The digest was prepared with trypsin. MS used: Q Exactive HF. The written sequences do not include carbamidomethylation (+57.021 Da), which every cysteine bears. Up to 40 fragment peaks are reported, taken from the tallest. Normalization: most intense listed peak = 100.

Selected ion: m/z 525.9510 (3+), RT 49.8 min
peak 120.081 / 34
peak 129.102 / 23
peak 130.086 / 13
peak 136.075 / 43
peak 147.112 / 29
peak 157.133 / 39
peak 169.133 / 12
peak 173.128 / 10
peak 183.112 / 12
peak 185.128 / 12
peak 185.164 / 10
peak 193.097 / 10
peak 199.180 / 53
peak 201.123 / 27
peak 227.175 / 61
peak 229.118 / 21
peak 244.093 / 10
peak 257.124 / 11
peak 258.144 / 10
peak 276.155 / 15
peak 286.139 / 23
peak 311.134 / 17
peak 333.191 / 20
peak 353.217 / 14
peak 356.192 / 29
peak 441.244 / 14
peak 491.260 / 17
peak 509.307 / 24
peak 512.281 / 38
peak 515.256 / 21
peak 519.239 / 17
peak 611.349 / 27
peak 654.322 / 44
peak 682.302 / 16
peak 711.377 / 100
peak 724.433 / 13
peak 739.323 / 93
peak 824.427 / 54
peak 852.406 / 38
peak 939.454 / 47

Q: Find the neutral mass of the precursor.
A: The m/z less the proton mass (1.00728), all multiplied by 3, is 1574.831 Da.

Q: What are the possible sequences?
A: AIQQAVLLGYNEEK
Conf.: confident, 99%
Not ruled out: none close

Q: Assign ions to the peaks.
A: 129.102 [y1-H2O], 130.086 [y1-NH3], 136.075 [Imm-Y], 147.112 [y1], 157.133 [a2], 185.128 [b2], 258.144 [y2-H2O], 276.155 [y2], 441.244 [b4], 512.281 [b5], 519.239 [y4], 611.349 [b6], 682.302 [y5], 724.433 [b7], 739.323 [y6], 852.406 [y7]

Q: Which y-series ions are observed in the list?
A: y1, y2, y4, y5, y6 and y7.